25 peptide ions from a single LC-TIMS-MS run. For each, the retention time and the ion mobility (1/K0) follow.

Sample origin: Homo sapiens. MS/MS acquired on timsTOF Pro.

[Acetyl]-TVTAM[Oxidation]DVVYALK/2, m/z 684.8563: 53.6 min, 1/K0 1.024
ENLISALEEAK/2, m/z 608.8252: 66.5 min, 1/K0 0.929
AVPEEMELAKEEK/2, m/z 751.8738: 36.8 min, 1/K0 1.059
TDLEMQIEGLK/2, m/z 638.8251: 61.4 min, 1/K0 0.930
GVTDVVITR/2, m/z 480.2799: 40.7 min, 1/K0 0.829
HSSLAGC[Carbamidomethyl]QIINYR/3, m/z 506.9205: 40.1 min, 1/K0 0.858
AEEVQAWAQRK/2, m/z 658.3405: 31.0 min, 1/K0 0.954
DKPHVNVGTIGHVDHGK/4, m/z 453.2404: 24.2 min, 1/K0 0.822
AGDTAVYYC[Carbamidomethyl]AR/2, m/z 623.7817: 30.8 min, 1/K0 0.936
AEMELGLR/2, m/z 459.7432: 42.7 min, 1/K0 0.820
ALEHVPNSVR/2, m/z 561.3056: 25.1 min, 1/K0 0.898
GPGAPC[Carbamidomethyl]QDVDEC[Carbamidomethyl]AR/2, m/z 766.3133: 27.3 min, 1/K0 0.978
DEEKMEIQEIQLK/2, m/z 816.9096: 53.3 min, 1/K0 1.090
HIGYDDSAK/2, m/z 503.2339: 12.9 min, 1/K0 0.862
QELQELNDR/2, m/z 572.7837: 29.0 min, 1/K0 0.915
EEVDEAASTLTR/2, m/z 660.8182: 38.8 min, 1/K0 0.947
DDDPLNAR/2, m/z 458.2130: 28.9 min, 1/K0 0.833
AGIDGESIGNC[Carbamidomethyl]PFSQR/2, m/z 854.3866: 50.3 min, 1/K0 1.063
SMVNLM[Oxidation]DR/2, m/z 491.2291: 32.0 min, 1/K0 0.848
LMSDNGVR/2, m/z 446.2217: 20.6 min, 1/K0 0.828
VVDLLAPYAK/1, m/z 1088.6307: 60.6 min, 1/K0 1.298
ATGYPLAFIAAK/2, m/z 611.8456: 68.2 min, 1/K0 0.916
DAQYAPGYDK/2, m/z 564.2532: 26.7 min, 1/K0 0.881
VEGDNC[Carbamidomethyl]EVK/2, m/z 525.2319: 12.0 min, 1/K0 0.836
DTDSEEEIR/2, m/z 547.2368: 21.6 min, 1/K0 0.870